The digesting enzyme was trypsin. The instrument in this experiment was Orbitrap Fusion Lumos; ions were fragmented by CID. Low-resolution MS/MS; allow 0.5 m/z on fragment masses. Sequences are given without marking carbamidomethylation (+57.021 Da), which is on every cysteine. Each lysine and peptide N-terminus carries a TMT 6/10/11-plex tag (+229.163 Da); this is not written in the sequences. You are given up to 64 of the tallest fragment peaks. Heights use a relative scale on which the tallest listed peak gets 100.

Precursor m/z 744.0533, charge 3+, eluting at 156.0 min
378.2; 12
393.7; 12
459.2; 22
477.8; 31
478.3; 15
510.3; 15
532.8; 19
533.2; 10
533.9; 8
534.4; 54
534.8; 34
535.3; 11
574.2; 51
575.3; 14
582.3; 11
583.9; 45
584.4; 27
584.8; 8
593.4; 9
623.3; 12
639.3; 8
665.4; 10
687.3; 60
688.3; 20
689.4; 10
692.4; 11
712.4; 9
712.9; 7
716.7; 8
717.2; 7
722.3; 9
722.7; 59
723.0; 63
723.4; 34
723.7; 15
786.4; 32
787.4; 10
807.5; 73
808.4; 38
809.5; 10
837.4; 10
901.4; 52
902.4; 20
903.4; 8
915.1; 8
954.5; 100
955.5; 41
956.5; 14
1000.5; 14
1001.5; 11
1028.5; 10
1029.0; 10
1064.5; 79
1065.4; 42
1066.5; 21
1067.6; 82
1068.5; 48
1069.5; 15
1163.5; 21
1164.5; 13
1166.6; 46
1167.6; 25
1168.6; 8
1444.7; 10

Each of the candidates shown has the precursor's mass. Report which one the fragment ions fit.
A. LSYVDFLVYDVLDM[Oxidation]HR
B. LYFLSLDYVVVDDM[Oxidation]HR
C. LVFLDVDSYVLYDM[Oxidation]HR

Select A (LSYVDFLVYDVLDM[Oxidation]HR). Matching b and y ions: 19 for A, 5 for B and 3 for C.

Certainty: confident, 98%
Peak annotations: 459.2 (y3), 574.2 (y4), 687.3 (y5), 786.4 (y6), 393.7 (y6^2), 901.4 (y7), 1064.5 (y8), 532.8 (y8^2), 1163.5 (y9), 582.3 (y9^2), 712.4 (y11^2), 593.4 (b3), 692.4 (b4), 807.5 (b5), 954.5 (b6), 1067.6 (b7), 1166.6 (b8), 583.9 (b8^2), 665.4 (b9^2), 1444.7 (b10), 723.0 (b10^2), 1028.5 (b15^2), 688.3 (y5+i), 787.4 (y6+i), 808.4 (b5+i), 902.4 (y7+i), 955.5 (b6+i), 1065.4 (y8+i), 1068.5 (b7+i), 1164.5 (y9+i), 1167.6 (b8+i)